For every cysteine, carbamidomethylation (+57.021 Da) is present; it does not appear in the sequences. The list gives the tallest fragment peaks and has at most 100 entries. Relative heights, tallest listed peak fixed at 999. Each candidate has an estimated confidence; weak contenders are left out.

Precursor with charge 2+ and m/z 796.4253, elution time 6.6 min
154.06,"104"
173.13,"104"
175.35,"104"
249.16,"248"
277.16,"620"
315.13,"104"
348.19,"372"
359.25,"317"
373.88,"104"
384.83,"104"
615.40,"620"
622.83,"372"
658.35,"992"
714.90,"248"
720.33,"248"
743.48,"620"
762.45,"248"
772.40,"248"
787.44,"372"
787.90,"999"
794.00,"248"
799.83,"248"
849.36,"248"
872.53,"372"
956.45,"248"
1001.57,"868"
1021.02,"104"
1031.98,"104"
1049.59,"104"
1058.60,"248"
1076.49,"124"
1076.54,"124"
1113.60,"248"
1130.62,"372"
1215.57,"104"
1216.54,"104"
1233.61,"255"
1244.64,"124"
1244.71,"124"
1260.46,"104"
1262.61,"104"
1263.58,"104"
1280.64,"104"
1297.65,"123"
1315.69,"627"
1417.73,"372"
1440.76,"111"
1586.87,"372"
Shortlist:
1. YLANEEEKKQALR (0.99)
Chemical formula: C69H114N20O23; Monoisotopic mass: 1590.8366 Da; Intensity explained: 66%; Backbone bonds with an ion: 10 of 12; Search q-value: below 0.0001
Matched peaks: 249.16 a2+ | 277.16 b2+ | 315.13 internal-ANE | 348.19 b3+ | 615.40 y5+ | 622.83 y10++ | 658.35 y11++ | 714.90 y12++ | 720.33 b6+ | 743.48 y6+ | 787.90 p-NH3++ | 849.36 b7+ | 872.53 y7+ | 1001.57 y8+ | 1113.60 y9-NH3+ | 1130.62 y9+ | 1233.61 b10+ | 1244.64 y10+ | 1315.69 y11+ | 1417.73 b12+

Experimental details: Recorded for this sample: organism: Schwanniomyces etchellsii; strain: CECT 11406; material: yeast cells. The protease used was trypsin. Acquisition was done on TripleTOF 6600+.